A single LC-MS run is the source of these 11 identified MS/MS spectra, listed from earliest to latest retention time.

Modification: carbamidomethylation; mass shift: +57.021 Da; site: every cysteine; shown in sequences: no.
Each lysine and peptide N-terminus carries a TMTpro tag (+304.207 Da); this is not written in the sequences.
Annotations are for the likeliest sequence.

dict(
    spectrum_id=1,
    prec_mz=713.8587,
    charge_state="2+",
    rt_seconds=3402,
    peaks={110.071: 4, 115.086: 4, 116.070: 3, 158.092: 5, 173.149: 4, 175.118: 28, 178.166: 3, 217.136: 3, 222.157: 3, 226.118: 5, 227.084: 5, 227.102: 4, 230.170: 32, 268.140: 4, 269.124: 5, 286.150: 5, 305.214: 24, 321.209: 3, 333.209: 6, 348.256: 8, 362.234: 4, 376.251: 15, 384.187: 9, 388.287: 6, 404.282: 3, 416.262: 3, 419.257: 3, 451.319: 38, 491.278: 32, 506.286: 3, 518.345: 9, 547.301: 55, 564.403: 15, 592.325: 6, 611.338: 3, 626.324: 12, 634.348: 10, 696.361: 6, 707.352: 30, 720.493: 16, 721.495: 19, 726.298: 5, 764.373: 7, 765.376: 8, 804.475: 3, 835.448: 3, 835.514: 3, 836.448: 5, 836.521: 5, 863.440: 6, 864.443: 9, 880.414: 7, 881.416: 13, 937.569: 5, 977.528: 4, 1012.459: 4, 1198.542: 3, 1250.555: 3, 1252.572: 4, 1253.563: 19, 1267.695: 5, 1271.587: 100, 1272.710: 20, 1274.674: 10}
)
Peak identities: y1 175.118; y3 416.262; y4 547.301; b1 362.234; b2 419.257; b3 506.286; b4 634.348; b5 765.376; b6 880.414; y1-NH3 158.092; y2-NH3 286.150; intact tag 305.214
Possible sequences: {"GGSQMDMLQR": "99%"}
Calculated monoisotopic mass: 1425.7029 Da
Bond coverage: 8 of 9
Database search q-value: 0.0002
Residues the ladder does not order: L8-Q9

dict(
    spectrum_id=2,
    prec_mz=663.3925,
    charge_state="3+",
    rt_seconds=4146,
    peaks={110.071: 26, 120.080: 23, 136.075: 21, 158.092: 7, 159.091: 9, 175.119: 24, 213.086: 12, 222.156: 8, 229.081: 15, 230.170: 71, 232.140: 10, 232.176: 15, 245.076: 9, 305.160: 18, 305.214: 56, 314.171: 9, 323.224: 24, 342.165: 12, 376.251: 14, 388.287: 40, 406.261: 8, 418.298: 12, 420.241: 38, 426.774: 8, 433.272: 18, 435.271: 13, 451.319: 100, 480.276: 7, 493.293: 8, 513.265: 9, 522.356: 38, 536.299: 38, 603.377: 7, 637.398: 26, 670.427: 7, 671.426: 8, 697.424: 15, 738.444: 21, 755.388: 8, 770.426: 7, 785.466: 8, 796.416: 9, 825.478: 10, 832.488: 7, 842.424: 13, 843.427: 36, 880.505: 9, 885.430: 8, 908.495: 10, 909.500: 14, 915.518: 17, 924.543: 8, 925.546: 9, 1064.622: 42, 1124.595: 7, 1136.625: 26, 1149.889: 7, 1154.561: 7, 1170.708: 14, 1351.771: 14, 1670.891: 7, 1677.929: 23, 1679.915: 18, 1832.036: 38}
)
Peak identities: y1 451.319; y2 637.398; y3 738.444; y4 825.478; y5 924.543; y7 1136.625; b1 420.241; b2^2 426.774; b4 1064.622; b7 1351.771; immonium W 159.091; intact tag 305.214; y5+i 925.546
Possible sequences: {"DKPDVSTWK": "99%"}
Calculated monoisotopic mass: 1987.1560 Da
Bond coverage: 7 of 8
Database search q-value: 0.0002
Residues the ladder does not order: P3-D4

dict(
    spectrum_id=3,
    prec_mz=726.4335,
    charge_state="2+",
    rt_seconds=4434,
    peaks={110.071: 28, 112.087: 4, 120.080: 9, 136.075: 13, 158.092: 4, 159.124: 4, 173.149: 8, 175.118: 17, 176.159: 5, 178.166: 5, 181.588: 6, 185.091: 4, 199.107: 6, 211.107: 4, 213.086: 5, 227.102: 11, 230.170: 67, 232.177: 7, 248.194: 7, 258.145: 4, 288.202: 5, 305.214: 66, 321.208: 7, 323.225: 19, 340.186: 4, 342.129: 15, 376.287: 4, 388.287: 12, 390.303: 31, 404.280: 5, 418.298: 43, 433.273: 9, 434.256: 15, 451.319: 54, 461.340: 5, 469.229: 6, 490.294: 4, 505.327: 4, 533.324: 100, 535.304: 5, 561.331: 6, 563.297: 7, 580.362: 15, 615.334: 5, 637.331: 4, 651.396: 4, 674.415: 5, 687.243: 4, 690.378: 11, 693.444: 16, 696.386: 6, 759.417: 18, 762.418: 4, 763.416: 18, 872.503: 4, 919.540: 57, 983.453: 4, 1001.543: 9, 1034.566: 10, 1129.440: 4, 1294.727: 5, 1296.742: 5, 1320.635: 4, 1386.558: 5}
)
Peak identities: y1 451.319; y2 580.362; y3 693.444; y5 919.540; y6 1034.566; b1 418.298; b2 533.324; b4 759.417; b5 872.503; b6 1001.543; a1 390.303; a2 505.327; DP-CO internal 185.091; PE-CO internal 199.107; DP internal 213.086; PE internal 227.102; PEL internal 340.186; DPE internal 342.129; PELE internal 469.229; intact tag 305.214
Possible sequences: {"LDPELEK": "85%", "something else": "15%"}
Calculated monoisotopic mass: 1450.8528 Da
Bond coverage: 5 of 6
Residues the ladder does not order: P3-E4

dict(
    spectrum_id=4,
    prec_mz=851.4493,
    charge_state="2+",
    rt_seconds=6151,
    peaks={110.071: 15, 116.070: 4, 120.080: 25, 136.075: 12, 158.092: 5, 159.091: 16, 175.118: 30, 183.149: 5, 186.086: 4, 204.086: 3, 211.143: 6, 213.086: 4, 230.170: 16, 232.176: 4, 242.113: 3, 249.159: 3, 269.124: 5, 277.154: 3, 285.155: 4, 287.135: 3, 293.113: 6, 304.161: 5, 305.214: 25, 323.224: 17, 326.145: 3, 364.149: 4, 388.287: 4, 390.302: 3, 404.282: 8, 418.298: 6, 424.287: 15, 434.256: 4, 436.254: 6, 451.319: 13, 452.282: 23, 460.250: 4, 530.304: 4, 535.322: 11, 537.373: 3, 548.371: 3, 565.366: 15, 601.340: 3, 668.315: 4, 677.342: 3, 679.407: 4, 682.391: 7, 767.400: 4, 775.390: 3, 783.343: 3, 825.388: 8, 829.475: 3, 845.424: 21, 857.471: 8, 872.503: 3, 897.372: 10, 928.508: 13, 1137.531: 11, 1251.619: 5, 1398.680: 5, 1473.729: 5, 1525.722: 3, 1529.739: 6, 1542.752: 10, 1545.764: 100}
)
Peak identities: y1 175.118; y2 304.161; y4 460.250; y7 845.424; y9 1137.531; b1 452.282; b2 565.366; b4 857.471; b5 928.508; y1-NH3 158.092; y2-NH3 287.135; a1 424.287; a2 537.373; a4 829.475; QGV internal 285.155; YEA internal 364.149; immonium F 120.080; immonium Y 136.075; immonium W 159.091; intact tag 305.214
Possible sequences: {"FIYEAWQGVER": "99%"}
Calculated monoisotopic mass: 1700.8847 Da
Bond coverage: 7 of 10
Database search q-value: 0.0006
Residues the ladder does not order: Y3-E4, W6-Q7, G8-V9

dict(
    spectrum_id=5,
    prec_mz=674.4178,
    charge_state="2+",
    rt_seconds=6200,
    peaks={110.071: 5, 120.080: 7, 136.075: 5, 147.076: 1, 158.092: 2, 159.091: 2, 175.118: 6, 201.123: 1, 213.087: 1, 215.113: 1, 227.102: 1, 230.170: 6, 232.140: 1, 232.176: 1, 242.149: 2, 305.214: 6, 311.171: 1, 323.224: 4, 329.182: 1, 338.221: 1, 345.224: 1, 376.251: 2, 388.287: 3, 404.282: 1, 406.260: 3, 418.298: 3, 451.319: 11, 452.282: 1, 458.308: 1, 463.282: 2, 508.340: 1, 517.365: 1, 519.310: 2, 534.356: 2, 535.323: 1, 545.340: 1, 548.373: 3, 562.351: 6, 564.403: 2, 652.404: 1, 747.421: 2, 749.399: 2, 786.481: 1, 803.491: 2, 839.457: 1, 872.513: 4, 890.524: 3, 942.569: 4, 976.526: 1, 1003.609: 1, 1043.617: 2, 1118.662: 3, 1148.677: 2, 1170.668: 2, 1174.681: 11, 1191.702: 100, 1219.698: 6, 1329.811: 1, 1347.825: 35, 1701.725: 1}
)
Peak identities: y1 175.118; y2 232.140; y3 345.224; y4 458.308; y5 545.340; y7 786.481; y9 942.569; b1 406.260; b2 463.282; b3 562.351; b5 803.491; b6 890.524; b7 1003.609; y1-NH3 158.092; y2-NH3 215.113; b6-H2O 872.513; a3 534.356; precursor 1347.825; intact tag 305.214
Possible sequences: {"TGVLQSLLGR": "90%"}
Calculated monoisotopic mass: 1346.8206 Da
Bond coverage: 8 of 9
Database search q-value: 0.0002
Residues the ladder does not order: L4-Q5

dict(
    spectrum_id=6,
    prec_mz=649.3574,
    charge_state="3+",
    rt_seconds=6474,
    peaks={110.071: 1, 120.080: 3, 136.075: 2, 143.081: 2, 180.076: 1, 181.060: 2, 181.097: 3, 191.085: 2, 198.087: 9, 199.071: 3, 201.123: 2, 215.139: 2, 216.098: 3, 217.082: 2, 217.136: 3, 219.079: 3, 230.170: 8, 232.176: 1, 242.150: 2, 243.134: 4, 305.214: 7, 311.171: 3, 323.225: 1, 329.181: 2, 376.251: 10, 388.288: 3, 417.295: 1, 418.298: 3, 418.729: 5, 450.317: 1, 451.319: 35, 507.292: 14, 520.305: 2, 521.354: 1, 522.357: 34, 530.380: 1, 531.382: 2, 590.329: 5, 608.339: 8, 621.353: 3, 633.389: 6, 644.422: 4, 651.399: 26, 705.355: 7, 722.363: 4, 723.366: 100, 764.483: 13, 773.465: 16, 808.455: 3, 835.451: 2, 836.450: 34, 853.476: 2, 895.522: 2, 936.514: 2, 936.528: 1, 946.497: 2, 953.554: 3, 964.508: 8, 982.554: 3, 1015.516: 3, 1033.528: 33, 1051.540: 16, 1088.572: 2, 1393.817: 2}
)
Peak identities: y1 451.319; y2 522.357; y3 651.399; y4 764.483; y5 895.522; y6 982.554; b1 376.251; b2 507.292; b3 608.339; b4 723.366; b5 836.450; b6 964.508; b7 1051.540; y3-H2O 633.389; b3-H2O 590.329; b4-H2O 705.355; b6-H2O 946.497; b7-H2O 1033.528; a5 808.455; a6 936.514; SM-CO internal 191.085; QS-H2O internal 198.087; TD-H2O internal 199.071; LE-CO internal 215.139; QS internal 216.098; TD internal 217.082; SM internal 219.079; LQ internal 242.150; LE internal 243.134; LQS-H2O internal 311.171; LQS internal 329.181; intact tag 305.214
Possible sequences: {"AMTDLQSMLEAK": "99%"}
Calculated monoisotopic mass: 1945.0510 Da
Bond coverage: 11 of 11
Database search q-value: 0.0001
Residues the ladder does not order: none

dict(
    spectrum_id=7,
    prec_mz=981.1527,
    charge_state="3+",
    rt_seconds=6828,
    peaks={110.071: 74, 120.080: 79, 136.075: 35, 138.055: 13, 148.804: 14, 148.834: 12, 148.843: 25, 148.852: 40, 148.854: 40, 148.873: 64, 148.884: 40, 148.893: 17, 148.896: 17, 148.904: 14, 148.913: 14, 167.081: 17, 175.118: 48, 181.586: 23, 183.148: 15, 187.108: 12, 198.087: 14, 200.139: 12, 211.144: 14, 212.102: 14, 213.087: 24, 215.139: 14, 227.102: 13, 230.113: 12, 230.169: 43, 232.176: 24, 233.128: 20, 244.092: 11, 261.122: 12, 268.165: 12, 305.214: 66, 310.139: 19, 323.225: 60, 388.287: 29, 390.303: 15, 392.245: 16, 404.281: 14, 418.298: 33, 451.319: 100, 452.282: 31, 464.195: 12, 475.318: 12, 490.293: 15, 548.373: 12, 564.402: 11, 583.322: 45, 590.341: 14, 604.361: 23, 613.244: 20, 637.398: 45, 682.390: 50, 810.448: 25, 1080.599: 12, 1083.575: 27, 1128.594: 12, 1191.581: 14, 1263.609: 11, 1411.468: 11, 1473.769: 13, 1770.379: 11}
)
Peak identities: y1 451.319; y2 637.398; b1 452.282; b2 583.322; b3 682.390; b4 810.448; b7 1191.581; PPD internal 310.139; PPDTSD internal 613.244; immonium F 120.080; intact tag 305.214
Possible sequences: {"FMVQSM(+15.99)FAPPDTSDMEAVWK": "85%", "FMVQSMFAPPDTSDM(+15.99)EAVWK": "5%"}
Too few site-determining ions to place the modification firmly.
Calculated monoisotopic mass: 2940.4357 Da
Bond coverage: 7 of 19
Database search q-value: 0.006
Residues the ladder does not order: S5-F7, A8-V18

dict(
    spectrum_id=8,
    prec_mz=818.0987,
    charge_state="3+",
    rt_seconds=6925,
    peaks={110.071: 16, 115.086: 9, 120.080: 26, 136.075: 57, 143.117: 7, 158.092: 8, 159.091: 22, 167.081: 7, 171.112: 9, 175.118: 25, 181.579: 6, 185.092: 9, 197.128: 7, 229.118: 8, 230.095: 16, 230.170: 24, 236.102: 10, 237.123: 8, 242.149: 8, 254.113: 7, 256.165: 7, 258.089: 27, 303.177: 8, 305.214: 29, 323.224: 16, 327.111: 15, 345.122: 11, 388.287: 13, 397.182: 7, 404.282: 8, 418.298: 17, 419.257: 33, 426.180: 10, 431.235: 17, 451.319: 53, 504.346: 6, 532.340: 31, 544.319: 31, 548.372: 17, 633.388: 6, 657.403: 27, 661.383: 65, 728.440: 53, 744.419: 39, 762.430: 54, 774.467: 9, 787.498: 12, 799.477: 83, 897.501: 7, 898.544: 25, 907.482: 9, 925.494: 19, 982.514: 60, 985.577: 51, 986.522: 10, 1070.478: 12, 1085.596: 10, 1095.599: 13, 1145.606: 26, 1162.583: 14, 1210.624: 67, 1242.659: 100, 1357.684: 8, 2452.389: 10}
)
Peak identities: y1 175.118; y2 303.177; y3 431.235; y4 544.319; y5 657.403; y6 728.440; y7 799.477; y8 898.544; y9 985.577; y10 1145.606; y11 1242.659; y12 1357.684; b1 419.257; b2 532.340; b3 661.383; b4 762.430; b5 925.494; b6 982.514; b7 1095.599; b8 1210.624; y1-NH3 158.092; b4-H2O 744.419; b5-H2O 907.482; a2 504.346; a3 633.388; a5 897.501; GL-CO internal 143.117; GL internal 171.112; LD internal 229.118; PC-CO internal 230.095; LQ internal 242.149; AAI internal 256.165; PC internal 258.089; PCS-H2O internal 327.111; PCS internal 345.122; immonium Y 136.075; intact tag 305.214
Possible sequences: {"NLETYGLDPCSVAAILQQR": "99%"}
Calculated monoisotopic mass: 2451.2752 Da
Bond coverage: 18 of 18
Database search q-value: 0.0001
Residues the ladder does not order: none

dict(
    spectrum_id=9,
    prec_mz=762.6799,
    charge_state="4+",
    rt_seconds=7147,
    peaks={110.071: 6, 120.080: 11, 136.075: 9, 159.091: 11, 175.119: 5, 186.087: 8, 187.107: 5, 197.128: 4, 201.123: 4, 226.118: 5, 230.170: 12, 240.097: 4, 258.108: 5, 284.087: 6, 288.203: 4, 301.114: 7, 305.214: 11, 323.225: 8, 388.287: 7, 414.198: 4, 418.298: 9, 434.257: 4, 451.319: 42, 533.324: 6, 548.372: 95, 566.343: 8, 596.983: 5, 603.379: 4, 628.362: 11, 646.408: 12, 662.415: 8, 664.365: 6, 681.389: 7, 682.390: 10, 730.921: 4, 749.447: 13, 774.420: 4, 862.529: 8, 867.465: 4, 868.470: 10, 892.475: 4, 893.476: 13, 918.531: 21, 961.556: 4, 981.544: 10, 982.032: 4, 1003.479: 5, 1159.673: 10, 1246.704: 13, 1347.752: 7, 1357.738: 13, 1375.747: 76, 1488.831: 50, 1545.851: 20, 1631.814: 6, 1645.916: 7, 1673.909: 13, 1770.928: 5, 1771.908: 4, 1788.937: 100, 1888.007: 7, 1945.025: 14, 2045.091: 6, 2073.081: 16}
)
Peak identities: y1 451.319; y2 548.372; y3 662.415; y4 749.447; y5 862.529; b5 918.531; b7 1159.673; b8 1246.704; b9 1375.747; b10 1488.831; b11 1545.851; b12 1673.909; b13 1788.937; b14 1888.007; b15 1945.025; b16 2073.081; b9-H2O 1357.738; b13-H2O 1770.928; b13-NH3 1771.908; a9 1347.752; a12 1645.916; a16 2045.091; GQ internal 186.087; LS internal 201.123; GQD internal 301.114; IGQD internal 414.198; intact tag 305.214
Possible sequences: {"RQTLDQLSEIGQDVGQLLSNPK": "99%"}
Calculated monoisotopic mass: 3046.6908 Da
Bond coverage: 16 of 21
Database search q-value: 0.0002
Residues the ladder does not order: R1-D5, Q6-L7

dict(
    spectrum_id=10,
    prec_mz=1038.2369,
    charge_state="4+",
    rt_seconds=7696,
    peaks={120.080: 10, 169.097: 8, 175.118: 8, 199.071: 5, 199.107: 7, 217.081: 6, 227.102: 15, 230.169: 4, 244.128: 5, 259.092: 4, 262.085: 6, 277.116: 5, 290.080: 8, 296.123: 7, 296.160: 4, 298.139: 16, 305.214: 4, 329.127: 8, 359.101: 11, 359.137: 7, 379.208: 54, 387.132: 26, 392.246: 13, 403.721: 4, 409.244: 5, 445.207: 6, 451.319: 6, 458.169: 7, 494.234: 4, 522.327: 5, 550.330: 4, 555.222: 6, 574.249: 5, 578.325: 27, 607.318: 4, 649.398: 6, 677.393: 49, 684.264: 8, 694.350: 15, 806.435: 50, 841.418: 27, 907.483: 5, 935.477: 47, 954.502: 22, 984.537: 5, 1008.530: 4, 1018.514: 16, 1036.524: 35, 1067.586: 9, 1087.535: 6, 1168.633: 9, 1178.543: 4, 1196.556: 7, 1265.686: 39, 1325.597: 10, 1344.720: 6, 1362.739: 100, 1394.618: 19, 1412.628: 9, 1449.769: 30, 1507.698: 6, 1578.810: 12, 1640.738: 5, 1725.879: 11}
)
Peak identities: y1 175.118; y3 379.208; y4 494.234; y5 607.318; y6 694.350; y7 841.418; y8 954.502; y9 1067.586; y10 1168.633; y11 1265.686; y12 1362.739; y13 1449.769; y14 1578.810; y15 1725.879; b1 392.246; b2 578.325; b3 677.393; b4 806.435; b5 935.477; b6 1036.524; b7 1196.556; b8 1325.597; b9 1412.628; b11 1640.738; y12-H2O 1344.720; b6-H2O 1018.514; b7-H2O 1178.543; b9-H2O 1394.618; b10-H2O 1507.698; a2 550.330; a3 649.398; a5 907.483; a6 1008.530; PA internal 169.097; ES-H2O internal 199.071; TP internal 199.107; ES internal 217.081; PE internal 227.102; EE internal 259.092; TC internal 262.085; EF internal 277.116; CE internal 290.080; PPT internal 296.160; PAE internal 298.139; CPA internal 329.127; PEC internal 387.132; PPTL internal 409.244; PAEF internal 445.207; ECPA internal 458.169; PPTLL internal 522.327; PECPA internal 555.222; PAEFE internal 574.249; PECPAE internal 684.264; immonium F 120.080; intact tag 305.214
Possible sequences: {"SWVEETCESIDTPECPAEFESPPTLLFSLDGFR": "99%"}
Calculated monoisotopic mass: 4148.9196 Da
Bond coverage: 24 of 32
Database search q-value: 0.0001
Residues the ladder does not order: I10-D11, T12-E18, G31-F32

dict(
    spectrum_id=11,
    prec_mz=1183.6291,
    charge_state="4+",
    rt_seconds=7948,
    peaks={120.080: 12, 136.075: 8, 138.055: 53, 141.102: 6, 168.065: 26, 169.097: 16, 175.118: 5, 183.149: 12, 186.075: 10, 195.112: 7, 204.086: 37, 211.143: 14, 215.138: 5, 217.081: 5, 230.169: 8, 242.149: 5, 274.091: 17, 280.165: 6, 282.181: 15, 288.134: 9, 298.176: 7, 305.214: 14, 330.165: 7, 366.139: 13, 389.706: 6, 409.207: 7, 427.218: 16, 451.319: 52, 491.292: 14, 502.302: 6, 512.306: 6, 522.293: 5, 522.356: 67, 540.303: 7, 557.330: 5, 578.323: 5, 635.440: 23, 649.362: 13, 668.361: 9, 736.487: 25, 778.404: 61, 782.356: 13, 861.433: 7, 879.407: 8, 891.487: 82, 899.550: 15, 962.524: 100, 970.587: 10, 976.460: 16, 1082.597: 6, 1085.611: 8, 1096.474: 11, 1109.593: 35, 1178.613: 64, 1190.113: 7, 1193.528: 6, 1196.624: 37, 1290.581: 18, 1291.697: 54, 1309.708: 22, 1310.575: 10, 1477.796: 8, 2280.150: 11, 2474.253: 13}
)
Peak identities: y1 451.319; y2 522.356; y3 635.440; y4 736.487; y5 899.550; y6 970.587; y7 1085.611; y18 2280.150; y20 2474.253; b1 491.292; b2 578.323; b3 649.362; b4 778.404; b5 891.487; b6 962.524; b7 1109.593; b8 1196.624; b9 1309.708; b11 1477.796; b8-H2O 1178.613; b9-H2O 1291.697; PA-CO internal 141.102; PA internal 169.097; LP-CO internal 183.149; PP internal 195.112; LP internal 211.143; LT internal 215.138; SE internal 217.081; LQ internal 242.149; SLP-H2O internal 280.165; LPA internal 282.181; SLP internal 298.176; LSE internal 330.165; PLSE internal 427.218; PPPPL internal 502.302; PLSEL internal 540.303; PLSELQ internal 668.361; immonium F 120.080; immonium Y 136.075; intact tag 305.214
Possible sequences: {"WSAELAFSLPALPLSELQPPPPLTEEDAQDVDAYTLAK": "99%"}
Calculated monoisotopic mass: 4730.4868 Da
Bond coverage: 19 of 37
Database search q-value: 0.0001
Residues the ladder does not order: P10-A11, L12-Q18, P21-V31

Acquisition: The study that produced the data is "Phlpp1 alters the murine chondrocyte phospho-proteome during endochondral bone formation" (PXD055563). In terms of species, the sample is from Mus musculus. Conditions of this sample: material: chondrocytes; extract: total protein (unenriched); fraction: 10. The protease used was trypsin. Instrument used: Orbitrap Fusion Lumos.